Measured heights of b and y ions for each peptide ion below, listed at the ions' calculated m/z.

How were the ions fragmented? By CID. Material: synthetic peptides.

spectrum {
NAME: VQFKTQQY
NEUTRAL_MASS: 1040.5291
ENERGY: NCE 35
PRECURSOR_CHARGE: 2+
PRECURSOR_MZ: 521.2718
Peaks
    182.081(7) y1
    228.134(40) b2
    310.140(6) y2
    366.706(3) b6^2
    375.203(12) b3
    407.708(1) y6^2
    430.735(30) b7^2
    438.198(2) y3
    471.738(10) y7^2
    503.298(24) b4
    539.246(2) y4
    604.345(3) b5
    667.341(13) y5
    732.404(11) b6
    814.409(100) y6
    860.462(15) b7
}

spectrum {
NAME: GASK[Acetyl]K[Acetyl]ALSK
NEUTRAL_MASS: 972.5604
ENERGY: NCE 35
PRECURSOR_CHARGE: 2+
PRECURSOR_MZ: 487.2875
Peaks
    147.113(4) y1
    216.098(6) b3
    234.145(25) y2
    347.229(16) y3
    370.719(1) b7^2
    379.742(7) y6^2
    386.203(3) b4
    414.235(24) b8^2
    418.266(18) y4
    423.258(100) y7^2
    458.777(2) y8^2
    556.309(10) b5
    588.372(31) y5
    627.346(10) b6
    740.430(35) b7
    758.477(7) y6
    827.462(20) b8
    845.509(11) y7
}

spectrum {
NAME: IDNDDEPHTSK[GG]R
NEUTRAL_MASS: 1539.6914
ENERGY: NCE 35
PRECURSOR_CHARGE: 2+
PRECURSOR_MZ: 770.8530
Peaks
    229.118(2) b2
    343.161(1) b3
    417.257(7) y2
    420.228(8) y6^2
    458.188(8) b4
    484.749(3) y7^2
    504.289(28) y3
    542.263(9) y8^2
    573.215(15) b5
    599.776(4) y9^2
    605.337(33) y4
    656.797(83) y10^2
    702.258(15) b6
    714.311(37) y11^2
    742.395(8) y5
    839.448(100) y6
    936.369(14) b8
    968.491(25) y7
    1037.417(18) b9
    1083.518(9) y8
    1124.449(1) b10
    1198.545(4) y9
    1312.588(1) y10
    1366.587(4) b11
}

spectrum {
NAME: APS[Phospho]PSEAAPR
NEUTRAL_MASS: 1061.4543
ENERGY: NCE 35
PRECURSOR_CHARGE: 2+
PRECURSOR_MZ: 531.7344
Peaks
    169.097(11) b2
    175.119(9) y1
    272.172(32) y2
    315.664(2) y6^2
    336.096(33) b3
    343.209(26) y3
    364.190(10) y7^2
    414.246(50) y4
    433.148(2) b4
    447.689(22) y8^2
    496.216(78) y9^2
    520.180(8) b5
    543.289(24) y5
    630.321(8) y6
    649.223(10) b6
    720.260(4) b7
    727.373(100) y7
    791.297(9) b8
    888.350(3) b9
    894.372(12) y8
}

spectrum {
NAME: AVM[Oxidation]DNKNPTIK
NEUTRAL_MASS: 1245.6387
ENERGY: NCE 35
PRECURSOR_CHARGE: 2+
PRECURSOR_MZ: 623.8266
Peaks
    260.197(12) y2
    318.148(5) b3
    338.160(2) b6^2
    361.245(4) y3
    407.743(2) y7^2
    433.175(6) b4
    458.297(30) y4
    465.256(6) y8^2
    494.232(9) b9^2
    538.774(100) y9^2
    547.218(7) b5
    550.774(6) b10^2
    572.340(30) y5
    588.308(12) y10^2
    675.313(6) b6
    700.435(6) y6
    789.356(35) b7
    814.478(20) y7
    886.409(1) b8
    929.505(22) y8
    987.456(18) b9
    1076.541(7) y9
    1100.541(26) b10
}

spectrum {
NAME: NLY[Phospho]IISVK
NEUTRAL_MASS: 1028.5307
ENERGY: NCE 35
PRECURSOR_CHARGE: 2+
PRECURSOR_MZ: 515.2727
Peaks
    228.134(19) b2
    246.181(1) y2
    333.213(12) y3
    446.297(6) y4
    458.251(15) y7^2
    471.164(5) b3
    559.381(10) y5
    584.248(5) b4
    697.332(4) b5
    784.364(1) b6
    802.411(100) y6
    915.495(1) y7
}

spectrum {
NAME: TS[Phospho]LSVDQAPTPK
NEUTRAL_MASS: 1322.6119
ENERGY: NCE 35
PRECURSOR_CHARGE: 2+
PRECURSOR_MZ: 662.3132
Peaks
    244.166(24) y2
    269.053(6) b2
    321.184(2) y6^2
    345.213(6) y3
    382.137(6) b3
    428.232(1) y8^2
    442.266(58) y4
    469.169(3) b4
    471.748(2) y9^2
    513.303(57) y5
    528.290(6) y10^2
    568.238(34) b5
    611.789(6) y11^2
    641.362(40) y6
    683.265(12) b6
    756.389(100) y7
    811.323(8) b7
    855.457(31) y8
    882.360(9) b8
    942.489(52) y9
    1055.573(13) y10
    1080.461(8) b10
}